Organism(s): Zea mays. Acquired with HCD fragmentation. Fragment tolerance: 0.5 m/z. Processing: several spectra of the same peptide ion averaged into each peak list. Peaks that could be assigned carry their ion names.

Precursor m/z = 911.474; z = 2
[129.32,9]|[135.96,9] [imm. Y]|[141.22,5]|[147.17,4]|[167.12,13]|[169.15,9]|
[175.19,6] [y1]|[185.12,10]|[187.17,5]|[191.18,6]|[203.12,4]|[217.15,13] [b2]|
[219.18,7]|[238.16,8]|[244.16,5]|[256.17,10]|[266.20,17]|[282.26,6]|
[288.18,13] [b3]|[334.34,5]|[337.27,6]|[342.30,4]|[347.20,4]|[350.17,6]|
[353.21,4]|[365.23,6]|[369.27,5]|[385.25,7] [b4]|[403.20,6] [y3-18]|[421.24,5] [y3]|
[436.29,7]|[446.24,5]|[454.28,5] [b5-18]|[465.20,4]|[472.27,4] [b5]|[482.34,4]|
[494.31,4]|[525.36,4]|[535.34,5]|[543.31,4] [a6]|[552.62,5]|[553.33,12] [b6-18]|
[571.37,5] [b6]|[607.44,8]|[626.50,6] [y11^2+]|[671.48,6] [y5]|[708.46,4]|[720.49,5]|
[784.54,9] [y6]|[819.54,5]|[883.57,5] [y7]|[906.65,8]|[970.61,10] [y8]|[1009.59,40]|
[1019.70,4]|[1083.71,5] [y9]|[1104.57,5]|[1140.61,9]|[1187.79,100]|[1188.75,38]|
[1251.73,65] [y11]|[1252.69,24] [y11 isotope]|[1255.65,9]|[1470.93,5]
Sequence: SEAPSVPALSVISYVM(ox)R, probability 99%
Monoisotopic mass: 1820.9342 Da
Intensity explained: 33%
Residues the ladder does not order: S1-E2, P7-A8, S13-Y14, V15-M16